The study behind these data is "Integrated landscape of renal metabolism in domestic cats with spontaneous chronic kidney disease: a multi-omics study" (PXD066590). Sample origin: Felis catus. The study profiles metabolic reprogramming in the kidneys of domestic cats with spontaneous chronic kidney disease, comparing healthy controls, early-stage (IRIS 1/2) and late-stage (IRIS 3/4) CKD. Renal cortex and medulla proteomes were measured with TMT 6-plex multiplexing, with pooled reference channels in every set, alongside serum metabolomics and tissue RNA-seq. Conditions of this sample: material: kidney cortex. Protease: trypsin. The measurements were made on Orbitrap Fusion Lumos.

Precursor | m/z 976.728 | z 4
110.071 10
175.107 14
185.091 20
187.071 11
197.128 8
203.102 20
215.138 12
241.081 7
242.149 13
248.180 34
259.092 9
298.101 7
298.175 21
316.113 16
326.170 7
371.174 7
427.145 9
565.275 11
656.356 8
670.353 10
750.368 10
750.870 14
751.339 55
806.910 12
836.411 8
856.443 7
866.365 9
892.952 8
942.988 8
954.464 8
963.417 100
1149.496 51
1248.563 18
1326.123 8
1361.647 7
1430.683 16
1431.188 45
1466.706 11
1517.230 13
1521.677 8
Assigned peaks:
- 565.275: y5
- 751.339: y7
- 866.365: y8
- 963.417: y9
- 1149.496: y10
- 1248.563: y11
- 1361.647: y12
- 1521.677: y13
- 298.101: int(GEE-H2O)
- 298.175: int(ISP)
- 316.113: int(GEE)
- 371.174: int(PIC[+57.0215])
- 110.071: imm(H)
Match: [+229.1629]-TTIQGEEITAPIC[+57.0215]ISPTGFHC[+57.0215]LVWPDGEMSTAR
Reliability: 0.90
Modified residues: a TMT 6/10/11-plex tag on the N-terminus, carbamidomethylation on C13 and carbamidomethylation on C21
Formula: C167[13C]4H268N43[15N]O54S3
Calculated mass: 3902.8844 Da
Intensity explained: 48%
Bonds covered: 8 of 32
Neutral mass: 3902.883 Da
Residues whose order the peaks leave open: T1-H20, G27-E28, M29-R33